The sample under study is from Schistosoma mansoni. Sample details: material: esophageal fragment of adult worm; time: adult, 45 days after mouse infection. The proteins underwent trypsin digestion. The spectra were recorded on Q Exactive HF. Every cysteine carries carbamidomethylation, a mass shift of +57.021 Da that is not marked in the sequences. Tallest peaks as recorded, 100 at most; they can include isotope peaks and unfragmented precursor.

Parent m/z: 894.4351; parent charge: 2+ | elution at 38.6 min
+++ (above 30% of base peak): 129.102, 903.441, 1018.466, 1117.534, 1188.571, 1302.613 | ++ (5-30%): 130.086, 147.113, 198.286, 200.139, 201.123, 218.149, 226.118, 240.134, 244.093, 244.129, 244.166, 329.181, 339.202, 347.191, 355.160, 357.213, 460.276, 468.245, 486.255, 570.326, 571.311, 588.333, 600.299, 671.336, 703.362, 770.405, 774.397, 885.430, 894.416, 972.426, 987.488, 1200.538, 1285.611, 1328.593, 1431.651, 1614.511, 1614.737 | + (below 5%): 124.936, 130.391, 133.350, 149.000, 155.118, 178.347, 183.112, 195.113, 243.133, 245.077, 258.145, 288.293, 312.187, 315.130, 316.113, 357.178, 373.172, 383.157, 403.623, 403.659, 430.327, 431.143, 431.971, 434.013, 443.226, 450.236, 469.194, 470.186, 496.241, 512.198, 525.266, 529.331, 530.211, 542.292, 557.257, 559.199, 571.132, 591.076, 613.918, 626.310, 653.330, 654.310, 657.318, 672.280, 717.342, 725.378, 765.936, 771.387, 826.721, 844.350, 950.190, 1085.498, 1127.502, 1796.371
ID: LDKENAVDEADQLEAK - high, 99%
Precursor error: -1.6 ppm
Matched intensity: 81%
Cleavages seen: 13 of 15
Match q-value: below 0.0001
Matched peaks: 1018.466 (y9), 1117.534 (y10), 129.102 (y1-18), 1302.613 (y12), 1188.571 (y11), 903.441 (y8), 486.255 (b4), 1431.651 (y13), 588.333 (y5), 218.149 (y2), 885.430 (b8), 329.181 (y3-18), 468.245 (b4-18), 147.113 (y1), 774.397 (y7), 671.336 (b6), 460.276 (y4), 571.311 (y5-17), 703.362 (y6), 347.191 (y3), 244.129 (internal-DK), 770.405 (b7), 600.299 (b5), 130.086 (y1-17), 1328.593 (b12), 1200.538 (b11), 355.160 (internal-DKE-18), 357.213 (b3), 339.202 (b3-18), 240.134 (internal-KE-18), 200.139 (y2-18), 201.123 (a2), 570.326 (y5-18), 244.093 (internal-EN), 315.130 (internal-ENA), 654.310 (b6-17), 443.226 (internal-KENA), 258.145 (internal-KE), 653.330 (b6-18), 245.077 (internal-DE), 316.113 (internal-DEA), 431.143 (internal-DEAD), 373.172 (internal-DKE), 357.178 (internal-DQL), 243.133 (internal-LE)